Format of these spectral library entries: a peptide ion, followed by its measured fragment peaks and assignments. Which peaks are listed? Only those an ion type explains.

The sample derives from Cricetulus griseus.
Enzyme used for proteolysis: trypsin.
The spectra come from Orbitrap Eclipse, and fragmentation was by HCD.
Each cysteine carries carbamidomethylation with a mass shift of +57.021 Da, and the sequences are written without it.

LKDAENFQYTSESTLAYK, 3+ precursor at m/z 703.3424
242.187, int 14 "b2+"
310.177, int 28 "y2+"
381.214, int 25 "y3+"
409.704, int 17 "b7++"
494.300, int 17 "y4+"
671.336, int 35 "b6+"
682.381, int 56 "y6+"
705.323, int 19 "b12-NH3++"
811.419, int 40 "y7+"
818.408, int 42 "b7+"
898.447, int 100 "y8+"
929.444, int 20 "b8-NH3+"
946.456, int 40 "b8+"
999.497, int 82 "y9+"
1109.524, int 18 "b9+"
1162.566, int 56 "y10+"
Conf.: 99%

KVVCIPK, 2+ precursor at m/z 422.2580
101.107, int 6 "a1+"
129.102, int 100 "y1-H2O+"
130.086, int 11 "y1-NH3+"
147.112, int 20 "y1+"
211.144, int 5 "b2-NH3+"
226.155, int 10 "y2-H2O+"
228.170, int 2 "b2+"
244.165, int 43 "y2+"
357.252, int 3 "y3+"
359.174, int 9 "internal-VVC"
373.192, int 4 "internal-VCI"
413.746, int 26 "precursor-NH3++"
470.245, int 3 "b4-NH3+"
472.257, int 2 "internal-VVCI"
487.270, int 3 "b4+"
517.282, int 5 "y4+"
572.355, int 5 "a5+"
583.327, int 4 "b5-NH3+"
600.357, int 7 "b5+"
616.347, int 30 "y5+"
697.401, int 2 "b6+"
715.414, int 24 "y6+"
Conf.: 99%